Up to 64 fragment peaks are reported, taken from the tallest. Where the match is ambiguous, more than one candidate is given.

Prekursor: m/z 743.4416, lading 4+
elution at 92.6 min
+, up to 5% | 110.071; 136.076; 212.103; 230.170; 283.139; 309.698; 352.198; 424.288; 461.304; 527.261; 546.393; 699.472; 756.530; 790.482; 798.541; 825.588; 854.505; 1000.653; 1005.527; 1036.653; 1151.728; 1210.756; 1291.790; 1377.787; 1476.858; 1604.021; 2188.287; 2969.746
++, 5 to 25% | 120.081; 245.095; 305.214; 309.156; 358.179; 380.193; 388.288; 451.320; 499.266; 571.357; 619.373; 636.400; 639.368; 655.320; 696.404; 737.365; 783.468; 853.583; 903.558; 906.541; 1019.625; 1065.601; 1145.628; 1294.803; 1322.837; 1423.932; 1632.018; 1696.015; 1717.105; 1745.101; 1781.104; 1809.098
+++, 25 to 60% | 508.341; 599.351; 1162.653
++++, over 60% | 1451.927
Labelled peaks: 451.320 [y(1)], 508.341 [y(2)], 636.400 [y(3)], 783.468 [y(4)], 854.505 [y(5)], 1065.601 [y(7)], 1162.653 [y(8)], 599.351 [b(2)], 696.404 [b(3)], 906.541 [b(5)], 1019.625 [b(6)], 1451.927 [b(7)], 1696.015 [b(9)], 1809.098 [b(10)], 2188.287 [b(14)], 619.373 [y(3)-NH3], 1145.628 [y(8)-NH3], 1632.018 [b(9)-CH4SO], 1745.101 [b(10)-CH4SO], 424.288 [a(1)], 571.357 [a(2)], 1423.932 [a(7)], 1781.104 [a(10)], 212.103 [internal PN], 245.095 [internal PM[Oxidation]], 283.139 [internal PNA], 309.156 [internal PPN], 358.179 [internal PM[Oxidation]L], 380.193 [internal PPNA], 527.261 [internal PPNAF], 546.393 [internal LK[TMTpro]], 655.320 [internal PPNAFQ], 756.530 [internal PILK[TMTpro]], 790.482 [internal LK[TMTpro]PM[Oxidation]], 853.583 [internal PPILK[TMTpro]], 120.081 [imm F], 305.214 [whole tag]
Plausible peptides:
#1 [TMTpro]-FFPPILK[TMTpro]PM[Oxidation]LPPNAFQGK[TMTpro] (confidence 0.99)
PTMs: a TMTpro tag on the N-terminus, a TMTpro tag on K7, oxidation on M9 and a TMTpro tag on K18; Calculated monoisotopic mass: 2969.7387 Da; Precursor mass error: -0.5 ppm; Bonds covered: 13 of 17; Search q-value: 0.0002; Species: Rattus norvegicus; Order not fixed by the main ion series: F1-F2, P4-I5, P8-M9, P12-N13

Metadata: Organism(s): Rattus norvegicus. Conditions of this sample: material: hippocampus; time: aged (70 weeks old at start); tmt mix: ethanol gavage and water gavage rats; fraction: 12. The protein sample was treated with trypsin for digestion. Instrument | Q Exactive HF.